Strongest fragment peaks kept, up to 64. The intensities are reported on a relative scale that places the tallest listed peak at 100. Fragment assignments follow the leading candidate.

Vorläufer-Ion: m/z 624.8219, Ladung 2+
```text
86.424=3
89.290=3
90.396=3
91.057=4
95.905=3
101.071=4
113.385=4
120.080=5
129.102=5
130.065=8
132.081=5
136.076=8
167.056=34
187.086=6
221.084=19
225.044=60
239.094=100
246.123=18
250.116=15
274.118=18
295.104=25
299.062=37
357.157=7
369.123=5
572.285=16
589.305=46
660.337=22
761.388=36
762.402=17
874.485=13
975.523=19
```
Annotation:
mz,ion
589.305,b5
761.388,y7
660.337,b6
975.523,y9
274.118,b2
246.123,a2
572.285,y5-NH3
874.485,y8
136.076,Imm-Y
357.157,b3-H2O
Rank 1: SWTLTAPPGYR [99%]
Modified residues: none
Chemical formula: C58H85N15O16
Precursor error: -0.5 ppm
Cleavages seen: 5 of 10
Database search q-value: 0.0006
Protein match: Mannan-binding lectin serine protease 2 (Masp2, Q91WP0)
Position in protein: 46-56

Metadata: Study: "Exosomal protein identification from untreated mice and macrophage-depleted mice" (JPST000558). Species: Mus musculus. Sample conditions: material: plasma-derived exosomes; treatment: untreated. The protease here was trypsin. Instrument used: Q Exactive.